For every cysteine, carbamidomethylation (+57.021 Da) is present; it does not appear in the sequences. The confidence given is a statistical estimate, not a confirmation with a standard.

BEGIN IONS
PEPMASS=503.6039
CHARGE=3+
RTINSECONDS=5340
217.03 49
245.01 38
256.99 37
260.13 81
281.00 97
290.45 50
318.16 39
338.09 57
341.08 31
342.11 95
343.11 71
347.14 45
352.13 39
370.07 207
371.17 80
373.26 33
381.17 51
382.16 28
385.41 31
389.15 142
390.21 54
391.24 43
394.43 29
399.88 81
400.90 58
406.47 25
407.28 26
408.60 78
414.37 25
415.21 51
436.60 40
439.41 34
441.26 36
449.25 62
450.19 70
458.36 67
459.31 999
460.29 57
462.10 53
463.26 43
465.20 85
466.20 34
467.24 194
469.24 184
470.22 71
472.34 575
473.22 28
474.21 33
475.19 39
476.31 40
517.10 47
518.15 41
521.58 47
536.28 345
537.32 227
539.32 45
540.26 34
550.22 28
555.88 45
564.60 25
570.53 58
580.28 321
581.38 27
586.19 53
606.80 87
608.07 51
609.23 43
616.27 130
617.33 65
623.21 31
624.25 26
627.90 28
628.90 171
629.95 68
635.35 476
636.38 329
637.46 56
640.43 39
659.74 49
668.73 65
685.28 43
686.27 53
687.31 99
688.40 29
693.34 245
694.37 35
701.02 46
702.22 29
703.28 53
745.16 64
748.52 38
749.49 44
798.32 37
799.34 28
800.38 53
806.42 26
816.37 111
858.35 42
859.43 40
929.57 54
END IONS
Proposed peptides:
* TASELNSLLLEYR (99%)
Molecular formula: C66H109N17O23
Share of listed intensity explained: 19%
Bonds covered: 7 of 12
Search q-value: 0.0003
Source protein: Large ribosomal subunit protein uL29 (rpl29, Q601K6)
Species: Mesomycoplasma hyopneumoniae
Measured neutral mass: 1507.790 Da
Labelled peaks: 260.13 = b3, 389.15 = b4, 399.88 = b8-H2O^2, 465.20 = b9^2, 467.24 = y3, 580.28 = y4, 581.38 = y4+i, 616.27 = b6, 617.33 = b6+i, 693.34 = y5, 694.37 = y5+i, 703.28 = b7, 806.42 = y6, 816.37 = b8, 929.57 = b9

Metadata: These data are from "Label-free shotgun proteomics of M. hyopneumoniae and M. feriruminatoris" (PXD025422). Species listed for the study: Mesomycoplasma hyopneumoniae 232 and Mycoplasma feriruminatoris. Sample conditions: strain: 232; material: cells; medium: Hayflick medium without glucose with 0.5% sodium pyruvate; time: 48 h growth. Peptides were generated by digestion with trypsin. Fragmentation was carried out by CID, with LTQ Orbitrap Velos as the instrument. Expect fragment mass errors of up to 0.5 m/z.